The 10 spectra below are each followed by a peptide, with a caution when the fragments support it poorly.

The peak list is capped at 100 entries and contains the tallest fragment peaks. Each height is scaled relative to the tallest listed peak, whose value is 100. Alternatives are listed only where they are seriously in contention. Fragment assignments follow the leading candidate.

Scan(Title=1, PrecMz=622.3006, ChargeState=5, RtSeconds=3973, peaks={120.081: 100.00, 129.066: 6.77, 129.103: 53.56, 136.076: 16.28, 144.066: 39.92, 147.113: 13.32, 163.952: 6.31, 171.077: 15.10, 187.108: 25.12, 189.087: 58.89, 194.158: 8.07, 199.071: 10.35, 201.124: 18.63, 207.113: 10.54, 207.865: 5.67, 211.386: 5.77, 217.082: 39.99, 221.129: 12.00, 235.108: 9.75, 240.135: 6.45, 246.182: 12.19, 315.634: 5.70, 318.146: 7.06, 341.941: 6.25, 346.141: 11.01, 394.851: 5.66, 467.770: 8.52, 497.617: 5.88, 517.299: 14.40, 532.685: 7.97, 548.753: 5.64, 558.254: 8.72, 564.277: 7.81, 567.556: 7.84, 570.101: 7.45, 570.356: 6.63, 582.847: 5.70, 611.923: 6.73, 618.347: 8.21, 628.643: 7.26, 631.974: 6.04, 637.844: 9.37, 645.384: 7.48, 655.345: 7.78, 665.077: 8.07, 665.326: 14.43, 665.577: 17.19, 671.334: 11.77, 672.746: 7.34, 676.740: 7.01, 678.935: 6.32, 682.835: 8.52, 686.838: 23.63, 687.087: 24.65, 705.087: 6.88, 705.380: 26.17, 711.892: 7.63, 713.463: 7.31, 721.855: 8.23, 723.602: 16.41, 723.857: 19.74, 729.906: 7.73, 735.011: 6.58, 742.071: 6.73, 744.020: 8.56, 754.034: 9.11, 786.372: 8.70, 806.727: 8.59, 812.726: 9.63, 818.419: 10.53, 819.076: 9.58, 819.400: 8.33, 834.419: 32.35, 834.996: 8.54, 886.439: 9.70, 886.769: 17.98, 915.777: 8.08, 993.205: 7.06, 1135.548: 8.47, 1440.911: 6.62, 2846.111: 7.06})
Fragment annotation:
  147.113 y1
  246.182 y2
  517.299 y5
  618.347 y6
  705.380 y7
  834.419 y8
  1135.548 y11
  886.439 y25 3+
  217.082 b2
  129.103 y1-H2O
  723.857 y14-NH3 2+
  199.071 b2-H2O
  346.141 b3-H2O
  189.087 a2
  120.081 imm F
  886.769 y25 3+ M+1
Top hit: DTFSGFGHSVHEKSQEAKDSVESTAAEVK
Reliability: 90%
Alternative assignments: none found
Cleavages seen: 9 of 28 | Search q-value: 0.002 | Source protein: Ankyrin-1-like isoform X1 (LOC113497879, A0A7E5VYS0) | Residues whose order the peaks leave open: D1-T2, F3-S4, G5-K18, D19-V21, A25-E27

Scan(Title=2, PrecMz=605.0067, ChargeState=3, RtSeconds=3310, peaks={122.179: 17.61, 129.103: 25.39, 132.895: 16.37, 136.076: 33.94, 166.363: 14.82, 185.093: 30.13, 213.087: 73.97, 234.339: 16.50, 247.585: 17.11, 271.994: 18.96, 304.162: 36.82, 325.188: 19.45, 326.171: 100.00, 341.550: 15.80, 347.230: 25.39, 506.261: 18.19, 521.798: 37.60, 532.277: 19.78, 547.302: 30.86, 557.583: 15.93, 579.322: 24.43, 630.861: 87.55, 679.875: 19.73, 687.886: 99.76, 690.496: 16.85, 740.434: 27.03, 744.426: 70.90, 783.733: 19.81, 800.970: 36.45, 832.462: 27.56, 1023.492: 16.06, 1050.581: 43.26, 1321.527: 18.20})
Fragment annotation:
  347.230 y3
  1050.581 y9
  630.861 y11 2+
  687.886 y12 2+
  744.426 y13 2+
  800.970 y14 2+
  213.087 b2
  326.171 b3
  832.462 b8-H2O
  185.093 a2
  325.188 int. INP
Top hit: DPLINPISHRHSVKSL
Reliability: 90%
Alternative assignments: none found
Cleavages seen: 6 of 15 | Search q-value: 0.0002 | Source protein: Pre-mRNA-processing-splicing factor 8 (LOC113502029, A0A7E5WFK0) | Residues whose order the peaks leave open: D1-P2, P6-I7, S8-V13, K14-L16

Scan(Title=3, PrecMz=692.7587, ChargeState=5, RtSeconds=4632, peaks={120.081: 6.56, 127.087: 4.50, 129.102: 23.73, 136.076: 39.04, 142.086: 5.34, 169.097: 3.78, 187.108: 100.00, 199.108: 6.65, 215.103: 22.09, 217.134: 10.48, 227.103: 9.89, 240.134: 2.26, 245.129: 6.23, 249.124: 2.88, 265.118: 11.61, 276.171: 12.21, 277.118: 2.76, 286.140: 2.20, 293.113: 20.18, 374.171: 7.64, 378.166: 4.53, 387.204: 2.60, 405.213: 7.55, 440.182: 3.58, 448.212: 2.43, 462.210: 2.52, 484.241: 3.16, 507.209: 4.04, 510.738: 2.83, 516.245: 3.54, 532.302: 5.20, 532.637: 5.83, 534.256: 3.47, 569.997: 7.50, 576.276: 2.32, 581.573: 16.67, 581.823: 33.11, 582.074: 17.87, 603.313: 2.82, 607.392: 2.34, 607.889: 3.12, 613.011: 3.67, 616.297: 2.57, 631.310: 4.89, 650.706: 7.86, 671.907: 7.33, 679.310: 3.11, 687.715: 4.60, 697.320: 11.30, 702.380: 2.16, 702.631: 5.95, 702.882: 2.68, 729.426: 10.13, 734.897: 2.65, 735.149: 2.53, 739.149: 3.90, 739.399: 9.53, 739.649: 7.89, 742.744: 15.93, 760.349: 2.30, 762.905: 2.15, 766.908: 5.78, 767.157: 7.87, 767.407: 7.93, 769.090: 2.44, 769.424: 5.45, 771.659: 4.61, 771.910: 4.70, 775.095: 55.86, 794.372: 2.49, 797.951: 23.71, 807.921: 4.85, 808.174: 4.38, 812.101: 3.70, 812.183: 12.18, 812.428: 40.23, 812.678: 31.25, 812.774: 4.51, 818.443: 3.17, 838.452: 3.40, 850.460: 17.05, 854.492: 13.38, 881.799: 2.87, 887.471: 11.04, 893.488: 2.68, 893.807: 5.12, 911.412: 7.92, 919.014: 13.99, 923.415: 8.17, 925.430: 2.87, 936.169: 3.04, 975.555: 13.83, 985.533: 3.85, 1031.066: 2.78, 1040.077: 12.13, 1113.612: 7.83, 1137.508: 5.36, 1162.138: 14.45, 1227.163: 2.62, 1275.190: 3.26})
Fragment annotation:
  607.392 y9 2+
  671.907 y10 2+
  729.426 y11 2+
  797.951 y12 2+
  532.302 y12 3+
  854.492 y13 2+
  569.997 y13 3+
  919.014 y14 2+
  613.011 y14 3+
  975.555 y15 2+
  650.706 y15 3+
  1040.077 y16 2+
  1113.612 y17 2+
  742.744 y17 3+
  1162.138 y18 2+
  775.095 y18 3+
  1275.190 y20 2+
  850.460 y20 3+
  936.169 y22 3+
  215.103 b2
  378.166 b3
  507.209 b4
  911.412 b7
  1137.508 b9
  1031.066 y16-H2O 2+
  187.108 a2
  199.108 int. EP-CO
  217.134 int. PF-CO
  227.103 int. EP
  245.129 int. PF
  249.124 int. EF-CO
  265.118 int. YE-CO
  276.171 int. FK
  277.118 int. EF
  293.113 int. YE
  374.171 int. EPF
  387.204 int. EFK-H2O
  405.213 int. EFK
  440.182 int. YEF
  484.241 int. KEPE
  534.256 int. EFKE
  616.297 int. PFELE
  120.081 imm F
  136.076 imm Y
  532.637 y12 3+ M+1
  607.889 y9 2+ M+1
Top hit: DVYEFKEPEPFELELHDEKKKRTHRIF
Reliability: 99%
Alternative assignments: none found
Cleavages seen: 15 of 26 | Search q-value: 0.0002 | Source protein: AT-rich interactive domain-containing protein 4A isoform X2 (LOC113504862, A0A7E5WQX1) | Residues whose order the peaks leave open: D1-V2, K6-E7, P8-E9, K19-F27

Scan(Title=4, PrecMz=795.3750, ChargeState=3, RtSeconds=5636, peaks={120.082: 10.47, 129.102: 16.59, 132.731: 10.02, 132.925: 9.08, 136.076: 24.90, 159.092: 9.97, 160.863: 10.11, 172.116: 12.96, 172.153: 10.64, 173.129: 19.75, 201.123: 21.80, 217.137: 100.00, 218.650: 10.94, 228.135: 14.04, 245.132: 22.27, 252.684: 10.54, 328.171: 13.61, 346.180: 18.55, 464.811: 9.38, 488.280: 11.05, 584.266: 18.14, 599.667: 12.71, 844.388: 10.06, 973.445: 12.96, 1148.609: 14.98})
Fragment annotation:
  584.266 y5
  844.388 y7
  245.132 b2
  346.180 b3
  328.171 b3-H2O
  217.137 a2
  173.129 int. TV-CO
  201.123 int. TV
  228.135 int. LN
Top hit: MITVLNTIDTGHEDM[Oxidation]IHDAEL
Reliability: 60%
Alternative assignments: another sequence or form 40%

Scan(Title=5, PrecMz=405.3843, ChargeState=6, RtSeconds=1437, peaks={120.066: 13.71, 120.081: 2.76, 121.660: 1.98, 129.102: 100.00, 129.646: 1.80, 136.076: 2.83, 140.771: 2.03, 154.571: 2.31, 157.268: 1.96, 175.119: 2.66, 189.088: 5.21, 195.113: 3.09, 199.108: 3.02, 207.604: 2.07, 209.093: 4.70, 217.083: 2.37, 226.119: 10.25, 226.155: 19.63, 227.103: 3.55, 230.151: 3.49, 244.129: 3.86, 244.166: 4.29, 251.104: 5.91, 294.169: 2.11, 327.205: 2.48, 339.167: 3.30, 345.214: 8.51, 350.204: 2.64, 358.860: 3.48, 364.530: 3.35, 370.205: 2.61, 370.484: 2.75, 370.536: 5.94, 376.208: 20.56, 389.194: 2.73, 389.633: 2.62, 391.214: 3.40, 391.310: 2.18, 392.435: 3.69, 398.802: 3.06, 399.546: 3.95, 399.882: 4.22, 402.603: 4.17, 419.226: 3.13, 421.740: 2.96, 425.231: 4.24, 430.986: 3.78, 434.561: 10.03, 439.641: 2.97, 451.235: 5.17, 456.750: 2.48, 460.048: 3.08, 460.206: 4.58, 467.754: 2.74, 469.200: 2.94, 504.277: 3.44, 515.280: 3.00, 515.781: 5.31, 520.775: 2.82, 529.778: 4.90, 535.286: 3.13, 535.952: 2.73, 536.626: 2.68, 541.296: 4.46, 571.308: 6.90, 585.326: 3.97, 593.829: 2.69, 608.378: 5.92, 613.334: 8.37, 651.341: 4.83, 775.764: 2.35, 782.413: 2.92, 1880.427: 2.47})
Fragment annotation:
  120.066 y1
  345.214 y3
  571.308 y5
  350.204 y6 2+
  451.235 y8 2+
  515.280 y9 2+
  376.208 y10 3+
  419.226 y11 3+
  504.277 y13 3+
  244.129 b2
  460.206 b4
  651.341 b11 2+
  434.561 b11 3+
  230.151 y2-H2O
  327.205 y3-H2O
  226.119 b2-H2O
  227.103 b2-NH3
Top hit: DKSETKVERVEPKSDKPEPKT
Reliability: 99%
Alternative assignments: none found
Cleavages seen: 11 of 20 | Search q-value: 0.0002 | Source protein: Uncharacterized protein LOC113496134 (LOC113496134, A0A7E5VRY9) | Residues whose order the peaks leave open: D1-K2, S3-E4, T5-E8, R9-V10, S14-D15, P17-E18, P19-K20

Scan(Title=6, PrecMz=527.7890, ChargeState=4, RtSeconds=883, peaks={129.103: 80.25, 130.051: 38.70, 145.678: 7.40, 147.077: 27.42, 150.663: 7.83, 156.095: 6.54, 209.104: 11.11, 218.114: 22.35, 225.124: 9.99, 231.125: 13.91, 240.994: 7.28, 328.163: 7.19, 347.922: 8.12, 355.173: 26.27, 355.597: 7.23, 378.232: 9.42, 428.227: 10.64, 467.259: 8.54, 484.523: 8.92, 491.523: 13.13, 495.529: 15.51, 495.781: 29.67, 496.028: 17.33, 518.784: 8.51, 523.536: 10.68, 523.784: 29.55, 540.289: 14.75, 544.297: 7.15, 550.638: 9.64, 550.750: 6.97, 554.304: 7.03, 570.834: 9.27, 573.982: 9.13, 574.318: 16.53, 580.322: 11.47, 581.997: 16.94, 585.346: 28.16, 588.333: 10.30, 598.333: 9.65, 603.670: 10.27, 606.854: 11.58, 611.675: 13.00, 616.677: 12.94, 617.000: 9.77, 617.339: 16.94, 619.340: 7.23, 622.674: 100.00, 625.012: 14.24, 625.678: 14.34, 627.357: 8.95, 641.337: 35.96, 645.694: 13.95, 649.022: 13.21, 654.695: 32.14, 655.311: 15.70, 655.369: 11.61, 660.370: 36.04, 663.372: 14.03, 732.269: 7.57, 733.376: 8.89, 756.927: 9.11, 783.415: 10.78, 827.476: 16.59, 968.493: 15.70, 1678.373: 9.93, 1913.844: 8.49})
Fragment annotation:
  147.077 y1
  218.114 y2
  355.173 y3
  540.289 y5
  655.311 y6
  328.163 y6 2+
  783.415 y7
  968.493 y10
  641.337 y14 2+
  603.670 y19 3+
  622.674 y20 3+
  467.259 y20 4+
  660.370 y21 3+
  495.529 y21 4+
  130.051 b1
  598.333 b6
  827.476 b8
  570.834 b12 2+
  663.372 b15 2+
  654.695 b21 3+
  225.124 b2-H2O
  580.322 b6-H2O
  619.340 b14-NH3 2+
  523.536 precursor-NH3 4+
  209.104 int. HA
  495.781 y21 4+ M+1
  496.028 y21 4+ M+2
Top hit: [Acetyl]-SLGARATKGGAKGGAKDGKHAQ
Reliability: 99%
Alternative assignments: none found
Cleavages seen: 12 of 21 | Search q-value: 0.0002 | Source protein: Protein lingerer-like (LOC113503108, A0A7E5WKS7) | Residues whose order the peaks leave open: A4-A6, T7-K8, G9-K12, G13-A15, G18-K19

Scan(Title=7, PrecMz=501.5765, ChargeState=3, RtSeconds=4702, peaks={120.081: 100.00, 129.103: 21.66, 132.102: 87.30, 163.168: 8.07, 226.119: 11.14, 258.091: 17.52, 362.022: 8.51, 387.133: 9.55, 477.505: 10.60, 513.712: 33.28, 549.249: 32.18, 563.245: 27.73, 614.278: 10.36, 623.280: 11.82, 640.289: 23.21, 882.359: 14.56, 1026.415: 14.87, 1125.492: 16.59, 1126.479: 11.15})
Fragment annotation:
  132.102 y1
  640.289 b6
  1026.415 b9
  513.712 b9 2+
  1125.492 b10
  563.245 b10 2+
  226.119 b2-H2O
  258.091 int. PC[Carbamidomethyl]
  387.133 int. PC[Carbamidomethyl]E
  120.081 imm F
Top hit: DKAMGHPC[Carbamidomethyl]EVFVI
Reliability: 90%
Alternative assignments: none found
Cleavages seen: 4 of 12 | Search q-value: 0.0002 | Source protein: Eukaryotic translation initiation factor 3 subunit I (LOC113494477, A0A7E5VK21) | Residues whose order the peaks leave open: D1-H6, P7-E9, F11-V12

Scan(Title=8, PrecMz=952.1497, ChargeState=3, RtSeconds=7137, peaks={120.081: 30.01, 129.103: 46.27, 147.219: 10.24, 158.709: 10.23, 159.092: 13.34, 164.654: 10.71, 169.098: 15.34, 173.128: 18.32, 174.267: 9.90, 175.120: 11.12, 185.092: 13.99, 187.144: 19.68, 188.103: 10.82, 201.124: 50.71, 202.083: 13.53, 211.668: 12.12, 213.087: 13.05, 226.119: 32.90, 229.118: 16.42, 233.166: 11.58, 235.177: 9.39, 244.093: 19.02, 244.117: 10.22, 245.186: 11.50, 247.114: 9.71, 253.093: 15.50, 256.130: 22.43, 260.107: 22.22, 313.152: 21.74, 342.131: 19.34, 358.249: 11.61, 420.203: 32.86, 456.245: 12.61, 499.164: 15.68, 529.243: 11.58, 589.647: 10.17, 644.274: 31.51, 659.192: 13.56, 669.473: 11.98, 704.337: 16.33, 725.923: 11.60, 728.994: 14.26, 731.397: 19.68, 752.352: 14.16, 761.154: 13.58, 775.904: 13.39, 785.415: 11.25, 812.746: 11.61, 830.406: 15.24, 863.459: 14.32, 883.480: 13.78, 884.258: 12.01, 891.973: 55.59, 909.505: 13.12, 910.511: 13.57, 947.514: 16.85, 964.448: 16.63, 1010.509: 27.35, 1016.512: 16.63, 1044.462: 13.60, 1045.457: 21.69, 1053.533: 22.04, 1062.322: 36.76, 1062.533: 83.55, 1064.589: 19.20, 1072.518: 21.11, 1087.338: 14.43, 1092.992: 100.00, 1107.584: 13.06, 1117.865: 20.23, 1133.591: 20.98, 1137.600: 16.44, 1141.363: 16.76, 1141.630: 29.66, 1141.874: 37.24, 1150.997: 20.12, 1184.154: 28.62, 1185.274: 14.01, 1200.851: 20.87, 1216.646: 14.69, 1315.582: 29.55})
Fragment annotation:
  245.186 y2
  731.397 y7
  1072.518 y10
  169.098 b2
  256.130 b3
  529.243 b5
  644.274 b6
  891.973 b17 2+
  1062.533 b20 2+
  775.904 b15-H2O 2+
  1053.533 b20-H2O 2+
Top hit: PASIC[Carbamidomethyl]DPVTSALRLSLTPDEPQSSSLL
Reliability: 90%
Alternative assignments: none found
Cleavages seen: 7 of 26 | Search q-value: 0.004 | Source protein: Ubiquitin carboxyl-terminal hydrolase (LOC113501537, A0A7E5WEC8) | Residues whose order the peaks leave open: P1-A2, I4-C5, P7-T17, P18-E20, P21-S25

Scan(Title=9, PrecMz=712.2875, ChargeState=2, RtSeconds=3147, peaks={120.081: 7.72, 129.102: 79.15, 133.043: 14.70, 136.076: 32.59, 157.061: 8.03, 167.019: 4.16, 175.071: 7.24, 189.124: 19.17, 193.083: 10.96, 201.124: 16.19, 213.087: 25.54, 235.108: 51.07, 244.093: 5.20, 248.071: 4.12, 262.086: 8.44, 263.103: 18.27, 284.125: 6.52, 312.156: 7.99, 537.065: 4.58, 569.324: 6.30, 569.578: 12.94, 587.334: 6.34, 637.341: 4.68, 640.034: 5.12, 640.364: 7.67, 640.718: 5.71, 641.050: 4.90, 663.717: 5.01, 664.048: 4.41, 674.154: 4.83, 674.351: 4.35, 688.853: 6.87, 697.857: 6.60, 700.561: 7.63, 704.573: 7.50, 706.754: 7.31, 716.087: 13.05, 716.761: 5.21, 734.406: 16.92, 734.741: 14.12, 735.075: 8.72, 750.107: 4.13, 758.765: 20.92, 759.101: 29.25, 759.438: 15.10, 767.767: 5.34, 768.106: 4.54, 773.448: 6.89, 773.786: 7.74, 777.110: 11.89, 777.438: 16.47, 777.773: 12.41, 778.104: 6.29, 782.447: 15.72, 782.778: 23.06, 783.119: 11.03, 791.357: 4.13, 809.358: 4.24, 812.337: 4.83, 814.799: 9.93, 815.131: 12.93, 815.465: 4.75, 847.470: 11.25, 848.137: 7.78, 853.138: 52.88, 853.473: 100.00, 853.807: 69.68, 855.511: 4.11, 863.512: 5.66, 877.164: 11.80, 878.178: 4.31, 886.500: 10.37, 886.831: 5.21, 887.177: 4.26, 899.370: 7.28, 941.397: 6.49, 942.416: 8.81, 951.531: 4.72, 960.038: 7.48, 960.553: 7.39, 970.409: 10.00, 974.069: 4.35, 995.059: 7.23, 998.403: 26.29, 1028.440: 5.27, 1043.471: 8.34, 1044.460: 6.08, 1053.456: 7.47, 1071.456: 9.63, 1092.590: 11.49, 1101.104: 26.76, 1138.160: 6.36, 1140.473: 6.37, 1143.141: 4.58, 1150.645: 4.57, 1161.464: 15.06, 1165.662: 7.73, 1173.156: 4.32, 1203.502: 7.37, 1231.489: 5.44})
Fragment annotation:
  193.083 y2
  812.337 y7
  998.403 y9
  1161.464 y10
  263.103 b2
  899.370 b7
  970.409 b8
  1071.456 b9
  1231.489 b10
  175.071 y2-H2O
  1053.456 b9-H2O
  235.108 a2
  942.416 a8
  120.081 imm F
  133.043 imm C(cam)
  136.076 imm Y
Top hit: DFYGERMATC[Carbamidomethyl]SS
Reliability: 99%
Alternative assignments: none found
Cleavages seen: 7 of 11 | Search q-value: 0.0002 | Source protein: Nucleoporin SEH1 (LOC113505304, A0A7E5WSG7) | Residues whose order the peaks leave open: D1-F2, G4-E5, R6-M7

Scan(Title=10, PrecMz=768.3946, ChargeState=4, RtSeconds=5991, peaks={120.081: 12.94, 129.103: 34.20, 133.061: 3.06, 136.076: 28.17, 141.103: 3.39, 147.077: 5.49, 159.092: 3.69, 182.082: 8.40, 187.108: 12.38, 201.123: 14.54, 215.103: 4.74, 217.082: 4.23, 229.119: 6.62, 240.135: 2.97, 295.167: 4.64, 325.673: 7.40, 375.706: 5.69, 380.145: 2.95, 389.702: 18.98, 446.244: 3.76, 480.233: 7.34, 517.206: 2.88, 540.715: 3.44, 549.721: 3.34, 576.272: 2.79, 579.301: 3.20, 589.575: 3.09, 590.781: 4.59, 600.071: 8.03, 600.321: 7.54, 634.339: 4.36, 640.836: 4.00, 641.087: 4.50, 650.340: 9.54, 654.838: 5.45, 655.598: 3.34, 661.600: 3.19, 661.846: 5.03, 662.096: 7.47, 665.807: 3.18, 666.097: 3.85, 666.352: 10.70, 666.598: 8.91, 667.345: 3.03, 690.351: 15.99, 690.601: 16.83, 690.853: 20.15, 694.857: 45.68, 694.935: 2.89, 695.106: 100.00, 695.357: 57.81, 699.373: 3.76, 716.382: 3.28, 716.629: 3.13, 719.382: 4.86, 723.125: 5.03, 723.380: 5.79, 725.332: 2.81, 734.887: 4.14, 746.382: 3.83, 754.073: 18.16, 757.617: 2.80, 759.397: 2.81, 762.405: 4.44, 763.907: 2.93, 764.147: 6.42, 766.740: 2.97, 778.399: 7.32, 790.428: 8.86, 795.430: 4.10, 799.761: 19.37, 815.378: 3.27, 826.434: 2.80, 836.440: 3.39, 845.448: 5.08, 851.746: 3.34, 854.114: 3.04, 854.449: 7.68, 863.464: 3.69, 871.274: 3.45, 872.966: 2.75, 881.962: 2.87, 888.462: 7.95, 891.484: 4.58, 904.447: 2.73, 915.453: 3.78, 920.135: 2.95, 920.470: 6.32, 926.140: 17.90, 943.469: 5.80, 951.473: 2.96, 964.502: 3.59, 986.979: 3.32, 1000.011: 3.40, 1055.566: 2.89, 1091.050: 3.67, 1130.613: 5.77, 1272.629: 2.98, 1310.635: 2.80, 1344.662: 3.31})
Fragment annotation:
  182.082 y1
  295.167 y2
  881.962 y15 2+
  480.233 b4
  579.301 b5
  650.340 b6
  325.673 b6 2+
  778.399 b7
  389.702 b7 2+
  891.484 b8
  446.244 b8 2+
  590.781 b10 2+
  690.351 b12 2+
  1130.613 b20 2+
  754.073 b20 3+
  799.761 b21 3+
  854.114 b22 3+
  926.140 b24 3+
  872.966 y15-H2O 2+
  764.147 precursor-NH3 4+
  380.145 int. YTD
  517.206 int. HYTD
  136.076 imm Y
  690.853 b12 2+ M+1
  854.449 b22 3+ M+1
Top hit: DRAHVAQLC[Carbamidomethyl]EKAGLLQRALEHYTDLY
Reliability: 99%
Alternative assignments: none found
Cleavages seen: 13 of 25 | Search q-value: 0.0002 | Source protein: Clathrin heavy chain (LOC113493842, A0A7E5VH70) | Residues whose order the peaks leave open: D1-H4, C9-E10, G13-E20, T23-D24

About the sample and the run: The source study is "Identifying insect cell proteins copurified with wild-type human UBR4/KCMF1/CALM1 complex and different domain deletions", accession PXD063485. The sample was prepared from Trichoplusia ni. Sample conditions: strain: High Five cells; material: purified recombinant human UBR4/KCMF1/CALM1 complex with copurified insect proteins; extract: HisTrap affinity and size-exclusion purification. The digesting enzyme was Asp-N. Fragmentation by HCD; spectra measured on Orbitrap Exploris 480.